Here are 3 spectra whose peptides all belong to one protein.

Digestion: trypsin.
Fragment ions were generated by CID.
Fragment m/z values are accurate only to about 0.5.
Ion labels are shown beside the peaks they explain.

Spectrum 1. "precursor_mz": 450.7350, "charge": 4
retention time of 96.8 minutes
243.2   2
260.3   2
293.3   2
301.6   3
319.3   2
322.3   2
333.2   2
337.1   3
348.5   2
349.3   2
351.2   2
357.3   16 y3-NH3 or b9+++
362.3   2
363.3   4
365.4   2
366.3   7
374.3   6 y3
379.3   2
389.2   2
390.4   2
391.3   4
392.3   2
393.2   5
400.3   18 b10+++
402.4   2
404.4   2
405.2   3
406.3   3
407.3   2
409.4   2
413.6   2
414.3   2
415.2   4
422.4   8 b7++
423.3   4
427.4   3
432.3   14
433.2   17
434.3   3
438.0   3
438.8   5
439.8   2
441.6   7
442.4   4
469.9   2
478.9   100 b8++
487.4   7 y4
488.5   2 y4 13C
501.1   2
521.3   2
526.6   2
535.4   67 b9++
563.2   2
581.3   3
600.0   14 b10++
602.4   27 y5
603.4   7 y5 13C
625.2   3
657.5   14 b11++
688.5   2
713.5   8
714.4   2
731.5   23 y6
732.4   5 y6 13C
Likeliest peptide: FKHDADELLEDLNIK (0.99)

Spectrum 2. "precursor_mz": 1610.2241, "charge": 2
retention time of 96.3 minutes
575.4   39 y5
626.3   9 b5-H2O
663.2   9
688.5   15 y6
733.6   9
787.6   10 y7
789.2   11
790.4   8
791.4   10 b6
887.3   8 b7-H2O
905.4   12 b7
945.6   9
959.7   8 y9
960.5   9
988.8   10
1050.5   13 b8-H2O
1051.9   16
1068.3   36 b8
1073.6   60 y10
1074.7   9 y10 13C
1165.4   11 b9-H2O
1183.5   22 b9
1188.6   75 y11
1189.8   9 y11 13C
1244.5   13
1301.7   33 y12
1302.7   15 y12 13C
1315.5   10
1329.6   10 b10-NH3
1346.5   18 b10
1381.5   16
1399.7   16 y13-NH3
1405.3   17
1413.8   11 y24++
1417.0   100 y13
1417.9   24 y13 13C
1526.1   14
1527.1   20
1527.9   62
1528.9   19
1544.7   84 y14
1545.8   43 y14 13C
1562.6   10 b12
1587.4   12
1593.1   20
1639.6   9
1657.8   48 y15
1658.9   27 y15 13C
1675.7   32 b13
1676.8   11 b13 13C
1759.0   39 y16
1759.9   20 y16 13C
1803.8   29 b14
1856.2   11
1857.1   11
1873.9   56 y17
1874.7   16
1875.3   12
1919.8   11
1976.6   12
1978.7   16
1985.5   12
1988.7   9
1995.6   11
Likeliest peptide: DYDYSFNYDYDTLQDLDNGDVITITIK (0.99)

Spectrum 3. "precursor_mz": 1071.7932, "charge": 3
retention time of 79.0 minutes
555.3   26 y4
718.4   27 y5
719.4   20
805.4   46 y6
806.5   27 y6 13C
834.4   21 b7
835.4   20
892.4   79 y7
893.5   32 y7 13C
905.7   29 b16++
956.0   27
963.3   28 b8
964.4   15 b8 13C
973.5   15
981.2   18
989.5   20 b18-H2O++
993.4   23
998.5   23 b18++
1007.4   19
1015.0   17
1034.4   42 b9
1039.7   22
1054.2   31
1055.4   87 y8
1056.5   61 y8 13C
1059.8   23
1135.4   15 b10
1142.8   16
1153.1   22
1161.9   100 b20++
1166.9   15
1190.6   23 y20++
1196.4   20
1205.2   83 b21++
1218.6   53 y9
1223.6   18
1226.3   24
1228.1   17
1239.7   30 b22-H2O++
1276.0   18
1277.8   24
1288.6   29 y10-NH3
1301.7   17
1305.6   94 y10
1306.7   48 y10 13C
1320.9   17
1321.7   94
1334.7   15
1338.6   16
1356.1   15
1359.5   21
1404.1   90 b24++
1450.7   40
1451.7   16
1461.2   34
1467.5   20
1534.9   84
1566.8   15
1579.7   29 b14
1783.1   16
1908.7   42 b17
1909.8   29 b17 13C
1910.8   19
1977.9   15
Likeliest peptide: VYGMYGYEATSDLEDDVSYYSSYFNFK (0.99)

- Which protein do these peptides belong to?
  Zinc-ribbon domain-containing protein (SAMN02745229_03081, A0A1M6B3I8, Butyrivibrio fibrisolvens).

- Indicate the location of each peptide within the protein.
  FKHDADELLEDLNIK (196-210), DYDYSFNYDYDTLQDLDNGDVITITIK (262-288), VYGMYGYEATSDLEDDVSYYSSYFNFK (450-476).

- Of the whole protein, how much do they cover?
  They cover 13% of the protein, 69 of its 536 residues.